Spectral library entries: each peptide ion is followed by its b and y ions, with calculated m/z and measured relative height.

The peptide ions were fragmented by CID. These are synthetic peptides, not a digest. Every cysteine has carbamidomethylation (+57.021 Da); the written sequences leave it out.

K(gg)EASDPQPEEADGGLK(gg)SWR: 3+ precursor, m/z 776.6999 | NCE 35
  345.688	2 y4++
  361.198	10 y2
  372.188	12 b2
  402.230	5 y5++
  430.741	4 y6++
  435.701	2 b7++
  443.225	10 b3
  448.230	42 y3
  459.251	13 y7++
  484.228	2 b8++
  516.765	4 y8++
  530.257	5 b4
  548.749	5 b9++
  552.283	6 y9++
  613.270	10 b10++
  616.805	5 y10++
  645.284	66 b5
  648.789	7 b11++
  681.326	1 y11++
  690.368	36 y4
  706.302	7 b12++
  729.852	100 y12++
  734.813	5 b13++
  742.337	4 b6
  763.324	3 b14++
  803.452	7 y5
  819.866	5 b15++
  842.408	67 y14++
  860.474	12 y6
  870.395	90 b7
  899.921	14 y15++
  917.495	37 y7
  940.935	17 b16++
  943.437	8 y16++
  967.448	1 b8
  978.956	21 y17++
  984.451	6 b17++
  1032.522	32 y8
  1043.477	1 y18++
  1077.490	12 b18++
  1096.491	5 b9
  1103.559	19 y9
  1225.533	5 b10
  1232.602	10 y10
  1296.570	3 b11
  1361.644	2 y11
  1411.597	7 b12
  1458.697	17 y12

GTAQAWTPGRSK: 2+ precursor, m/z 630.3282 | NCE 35
  234.145	3 y2
  323.188	8 y6++
  358.172	3 b4
  390.246	1 y3
  416.227	6 y7++
  429.209	7 b5
  447.267	3 y4
  451.746	2 y8++
  513.759	1 b10++
  515.775	6 y9++
  544.320	100 y5
  551.294	18 y10++
  557.275	2 b11++
  601.817	5 y11++
  615.289	12 b6
  645.368	61 y6
  716.336	12 b7
  813.389	5 b8
  831.447	58 y7
  902.484	31 y8
  1026.512	6 b10
  1030.543	3 y9
  1113.544	3 b11

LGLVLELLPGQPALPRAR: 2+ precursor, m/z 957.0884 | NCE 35
  284.197	3 b3
  383.265	6 b4
  483.286	3 y9++
  496.349	14 b5
  499.310	11 y4
  531.812	20 y10++
  588.354	8 y11++
  612.394	6 y5
  625.392	30 b6
  644.896	41 y12++
  709.417	6 y13++
  738.476	32 b7
  765.959	11 y14++
  780.484	32 y7
  815.494	8 y15++
  834.514	8 b16++
  851.560	12 b8
  870.033	2 b17++
  872.036	14 y16++
  900.546	11 y17++
  908.542	11 y8
  948.613	29 b9
  965.564	3 y9
  1005.634	3 b10
  1062.617	100 y10
  1133.693	11 b11
  1175.701	20 y11
  1230.746	2 b12
  1288.785	14 y12
  1301.783	3 b13
  1414.867	3 b14
  1417.827	14 y13
  1530.911	3 y14
  1629.980	2 y15
  1668.021	5 b16
  1739.058	14 b17

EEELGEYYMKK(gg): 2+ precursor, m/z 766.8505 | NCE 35
  259.092	1 b2
  261.156	23 y1
  388.135	10 b3
  389.251	40 y2
  423.713	6 y5++
  488.234	3 y6++
  501.219	6 b4
  516.745	4 y7++
  520.291	60 y3
  558.241	9 b5
  573.287	17 y8++
  637.808	33 y9++
  683.354	63 y4
  687.283	26 b6
  702.329	28 y10++
  846.418	98 y5
  850.346	13 b7
  975.460	23 y6
  1013.410	15 b8
  1032.482	100 y7
  1144.450	12 b9
  1145.566	19 y8
  1272.545	15 b10
  1274.609	5 y9

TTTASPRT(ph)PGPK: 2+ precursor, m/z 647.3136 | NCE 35
  203.103	2 b2
  244.166	5 y2
  301.187	4 y3
  368.181	1 y6++
  398.240	100 y4
  416.707	4 y7++
  460.223	4 y8++
  462.219	1 b5
  495.742	4 y9++
  497.224	12 b9++
  546.266	12 y10++
  559.272	1 b6
  574.261	2 b11++
  579.254	2 y5
  596.790	9 y11++
  715.373	2 b7
  735.355	3 y6
  832.408	11 y7
  896.387	22 b8
  919.440	6 y8
  990.477	1 y9
  993.440	2 b9
  1050.462	4 b10
  1091.525	2 y10

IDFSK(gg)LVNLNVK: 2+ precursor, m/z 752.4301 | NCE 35
  229.118	2 b2
  246.181	5 y2
  343.713	2 y6++
  360.224	22 y3
  376.187	4 b3
  400.255	9 y7++
  459.258	3 b7++
  463.219	4 b4
  473.308	26 y4
  516.280	1 b8++
  521.324	7 y8++
  564.840	18 y9++
  587.351	100 y5
  629.843	19 b10++
  638.375	80 y10++
  679.377	9 b11++
  686.420	65 y6
  695.888	38 y11++
  705.357	24 b5
  799.504	62 y7
  818.441	31 b6
  917.509	51 b7
  1031.552	13 b8
  1041.641	15 y8
  1128.674	22 y9
  1144.636	16 b9
  1258.679	10 b10
  1275.742	3 y10
  1357.747	21 b11

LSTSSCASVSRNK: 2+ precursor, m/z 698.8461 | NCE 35
  261.156	5 y2
  345.698	2 y6++
  389.203	1 b4
  417.257	8 y3
  461.232	5 y8++
  476.235	2 b5
  504.289	45 y4
  548.264	16 y10++
  568.772	1 b11++
  598.788	58 y11++
  603.357	17 y5
  625.793	3 b12++
  636.266	4 b6
  642.304	37 y12++
  690.389	100 y6
  761.426	24 y7
  794.335	2 b8
  893.403	2 b9
  921.457	23 y8
  980.435	3 b10
  1008.489	20 y9
  1095.521	13 y10
  1136.536	10 b11
  1196.569	7 y11
  1250.579	11 b12
  1283.601	1 y12

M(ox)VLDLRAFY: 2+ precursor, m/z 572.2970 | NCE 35
  182.081	15 y1
  247.111	30 b2
  278.648	2 y4++
  329.150	14 y2
  360.195	39 b3
  372.707	2 b6++
  400.187	5 y3
  408.226	13 b7++
  449.245	6 y7++
  475.222	23 b4
  481.760	70 b8++
  556.288	19 y4
  588.306	6 b5
  669.372	31 y5
  744.407	15 b6
  784.399	63 y6
  815.444	29 b7
  897.483	100 y7
  962.513	42 b8
  996.551	2 y8

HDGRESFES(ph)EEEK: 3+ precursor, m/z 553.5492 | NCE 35
  233.611	3 b4++
  253.093	21 b2
  276.155	40 y2
  298.133	10 b5++
  310.115	3 b3
  341.649	14 b6++
  405.198	19 y3
  415.644	4 y6++
  466.216	8 b4
  479.704	21 b8++
  489.179	18 y7++
  532.695	12 y8++
  534.241	12 y4
  563.203	7 b9++
  595.258	4 b5
  597.216	1 y9++
  627.725	19 b10++
  675.266	3 y10++
  682.290	3 b6
  692.246	100 b11++
  701.239	1 y5
  703.777	36 y11++
  756.767	30 b12++
  761.291	44 y12++
  829.359	1 b7
  830.282	1 y6
  958.401	1 b8
  977.350	4 y7

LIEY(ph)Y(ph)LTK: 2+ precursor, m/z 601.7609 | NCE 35
  227.175	53 b2
  248.160	9 y2
  302.641	1 y4++
  356.218	18 b3
  361.245	4 y3
  424.156	1 y5++
  488.677	100 y6++
  545.219	67 y7++
  842.277	8 b5
  847.304	77 y5
  955.361	20 b6
  976.346	56 y6
  1056.409	26 b7
  1089.431	8 y7